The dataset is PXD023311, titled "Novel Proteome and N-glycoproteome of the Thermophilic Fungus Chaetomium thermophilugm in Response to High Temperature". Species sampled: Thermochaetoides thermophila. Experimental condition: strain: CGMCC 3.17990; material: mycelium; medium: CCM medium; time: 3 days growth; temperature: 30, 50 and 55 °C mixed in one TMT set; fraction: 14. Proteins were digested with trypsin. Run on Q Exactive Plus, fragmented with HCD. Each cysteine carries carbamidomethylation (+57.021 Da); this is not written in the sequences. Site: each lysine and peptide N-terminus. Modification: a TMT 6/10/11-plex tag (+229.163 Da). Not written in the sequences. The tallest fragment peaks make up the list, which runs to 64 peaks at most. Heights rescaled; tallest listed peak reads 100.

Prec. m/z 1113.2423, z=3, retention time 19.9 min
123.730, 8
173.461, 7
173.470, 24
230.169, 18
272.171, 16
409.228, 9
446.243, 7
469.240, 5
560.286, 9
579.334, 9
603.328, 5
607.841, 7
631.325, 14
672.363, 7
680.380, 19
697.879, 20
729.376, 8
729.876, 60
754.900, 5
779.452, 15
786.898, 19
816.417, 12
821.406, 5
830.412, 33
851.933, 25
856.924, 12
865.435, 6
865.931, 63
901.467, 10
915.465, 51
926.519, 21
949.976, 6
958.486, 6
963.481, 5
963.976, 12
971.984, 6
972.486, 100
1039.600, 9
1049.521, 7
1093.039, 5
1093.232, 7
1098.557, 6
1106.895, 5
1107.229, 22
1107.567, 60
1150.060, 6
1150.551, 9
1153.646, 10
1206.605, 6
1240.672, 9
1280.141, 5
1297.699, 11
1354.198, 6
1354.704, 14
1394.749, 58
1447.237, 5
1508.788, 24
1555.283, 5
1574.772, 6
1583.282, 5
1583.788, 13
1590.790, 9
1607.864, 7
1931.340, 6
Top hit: SENAPKEEDNSAVNPGSNLFVTGIHPR
P(correct): 99%
Modified residues: only the fixed ones
Chemical formula: C138[13C]8H231N39[15N]2O48
Theoretical neutral mass: 3336.7104 Da
Error: -1.6 ppm
Explained intensity: 81%
Cleavages seen: 21 of 26
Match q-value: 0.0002
Taxon: Chaetomium thermophilum
Residues whose order the peaks leave open: S1-E2, P5-E7, G23-I24, P26-R27
Marked peaks: b14^2+ at 972.49 | b12^2+ at 865.93 | precursor-NH3^3+ at 1107.57 | b9^2+ at 729.88 | y13 at 1394.75 | b13^2+ at 915.47 | b11^2+ at 830.41 | y14 at 1508.79 | precursor-H2O^3+ at 1107.23 | y8 at 926.52 | y13^2+ at 697.88 | b10^2+ at 786.90 | y6 at 680.38 | intact tag at 230.17 | y2 at 272.17 | y7 at 779.45 | b4 at 631.33 | y23^2+ 13C at 1354.70 | b12-H2O^2+ at 856.92 | b14-NH3^2+ at 963.98 | y12 at 1297.70 | y10 at 1153.65 | y11 at 1240.67 | y5 at 579.33 | y3 at 409.23 | y9 at 1039.60 | b3 at 560.29 | b8^2+ at 672.36 | b7^2+ at 607.84 | y15 at 1607.86 | b16^2+ at 1049.52 | b2 at 446.24 | b19^2+ at 1206.61 | y23^2+ at 1354.20 | b18^2+ at 1150.06 | b20^2+ at 1280.14 | b17^2+ at 1093.04 | b11-H2O^2+ at 821.41 | a4 at 603.33 | b14-H2O^2+ at 963.48 | y14^2+ at 754.90 | int. PGSNL at 469.24